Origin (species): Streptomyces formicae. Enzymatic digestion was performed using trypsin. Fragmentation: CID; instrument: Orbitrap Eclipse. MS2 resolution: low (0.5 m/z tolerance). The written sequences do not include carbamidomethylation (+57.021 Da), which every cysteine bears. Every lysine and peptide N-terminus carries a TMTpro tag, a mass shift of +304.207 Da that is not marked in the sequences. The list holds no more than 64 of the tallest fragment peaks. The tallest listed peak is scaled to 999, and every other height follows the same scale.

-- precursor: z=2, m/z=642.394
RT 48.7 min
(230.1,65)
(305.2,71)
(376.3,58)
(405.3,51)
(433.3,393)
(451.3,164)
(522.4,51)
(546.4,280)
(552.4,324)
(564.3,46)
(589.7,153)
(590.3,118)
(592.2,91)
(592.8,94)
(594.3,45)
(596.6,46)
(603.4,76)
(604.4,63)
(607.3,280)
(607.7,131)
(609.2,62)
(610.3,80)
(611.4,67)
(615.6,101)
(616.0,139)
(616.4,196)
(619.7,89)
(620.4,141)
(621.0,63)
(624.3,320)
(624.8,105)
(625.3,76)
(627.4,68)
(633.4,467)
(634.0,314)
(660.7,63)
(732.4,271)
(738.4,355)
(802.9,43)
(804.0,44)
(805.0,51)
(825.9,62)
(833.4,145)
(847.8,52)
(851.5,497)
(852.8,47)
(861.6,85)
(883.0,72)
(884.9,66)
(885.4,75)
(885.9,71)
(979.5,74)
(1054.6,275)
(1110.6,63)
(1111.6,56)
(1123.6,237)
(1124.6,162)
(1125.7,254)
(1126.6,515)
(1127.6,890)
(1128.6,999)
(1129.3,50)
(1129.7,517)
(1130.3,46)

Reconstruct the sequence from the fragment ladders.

The precursor sits at m/z 642.394 with charge 2+, so the neutral mass is 1282.773 Da.

y fragments, read from the C-terminus, starting with one water and one proton (19.018):
y1 451.3: +432.3 = K(+304.21)
y2 552.4: +101.1 = T
y(n) 738.4: +186.0 = a gap that fits W, or A + D, or E + G, or S + V (order open)
y(n) 851.5: +113.1 = L/I
Remainder from the last y ion to MH+: 432.3 = a gap that fits Q, or A + G, after taking off the terminal +304.21 (order open)

b fragments, read from the N-terminus, starting with one proton (1.007):
b1 376.3: +375.3 = A with the terminal +304.21
b2 433.3: +57.0 = G
b3 546.4: +113.1 = L/I
b(n) 732.4: +186.0 = a gap that fits W, or A + D, or E + G, or S + V (order open)
b(n) 833.4: +101.0 = T
Subtract the last b ion from the whole peptide (MH+, less water): 432.4 = K(+304.21)

That gives AGL[186.0 Da]TK; these steps do not settle the rest. I and L are not distinguished.

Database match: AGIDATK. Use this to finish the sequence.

186.0 Da is DA, whose residues add up to 186.064.
The whole peptide comes to 1282.774 Da, against 1282.773 measured.

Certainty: 95%
Fragment annotation: y5 = 851.5 | precursor-H2O²⁺ = 633.4 | b2 = 433.3 | y4 = 738.4 | y2 = 552.4 | b3 = 546.4 | b5 = 732.4 | y1 = 451.3 | b6 = 833.4 | b1 = 376.3 | a2 = 405.3